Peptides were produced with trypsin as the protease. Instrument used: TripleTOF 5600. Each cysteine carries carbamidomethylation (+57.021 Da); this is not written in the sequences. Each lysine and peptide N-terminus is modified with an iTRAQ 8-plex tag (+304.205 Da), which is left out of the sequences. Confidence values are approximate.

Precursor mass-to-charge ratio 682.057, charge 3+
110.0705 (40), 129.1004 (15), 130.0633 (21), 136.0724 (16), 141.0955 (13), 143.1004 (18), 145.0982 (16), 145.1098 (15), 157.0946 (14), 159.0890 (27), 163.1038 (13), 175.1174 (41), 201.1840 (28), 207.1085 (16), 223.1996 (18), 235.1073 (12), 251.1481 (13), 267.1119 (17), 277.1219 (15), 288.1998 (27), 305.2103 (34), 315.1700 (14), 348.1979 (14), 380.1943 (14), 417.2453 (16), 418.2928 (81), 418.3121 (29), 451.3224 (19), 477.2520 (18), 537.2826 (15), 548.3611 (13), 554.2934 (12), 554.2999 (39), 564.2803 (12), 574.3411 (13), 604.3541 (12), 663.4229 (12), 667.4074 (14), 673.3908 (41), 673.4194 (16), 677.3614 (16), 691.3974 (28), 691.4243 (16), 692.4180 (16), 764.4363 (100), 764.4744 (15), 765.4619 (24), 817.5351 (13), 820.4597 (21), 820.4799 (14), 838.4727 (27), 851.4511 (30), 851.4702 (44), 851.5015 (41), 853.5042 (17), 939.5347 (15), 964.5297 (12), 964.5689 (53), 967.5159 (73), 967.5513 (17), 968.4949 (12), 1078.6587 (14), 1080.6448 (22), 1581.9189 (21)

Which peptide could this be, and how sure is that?
* IWSFELLSPLHELR, 99%

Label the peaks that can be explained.
175.1174 y1+ +R, 288.1998 y2+ +L, 417.2453 y3+ +E, 554.2999 y4+ +H, 764.4363 y6+ +PL, 851.4702 y7+ +S, 964.5689 y8+ +L, 418.2928 b1+ +I, 691.3974 b3+ +WS, 838.4727 b4+ +F, 967.5159 b5+ +E, 537.2826 y4-NH3+, 673.3908 b3-H2O+, 820.4597 b4-H2O+, 235.1073 int SF, 251.1481 int LH, 348.1979 int PLH, 110.0705 imm H, 159.0890 imm W, 305.2103 whole tag

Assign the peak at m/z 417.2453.
What appears at m/z 417.2453 is y3+, namely the last 3 residues (ELR), charge 1+.

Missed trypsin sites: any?
Zero missed sites.

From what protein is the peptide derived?
CARD domain-containing protein (APAF1, A0ABI7ZAB6), residues 1112 to 1125.

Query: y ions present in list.
y1, y2, y3, y4, y6, y7 and y8.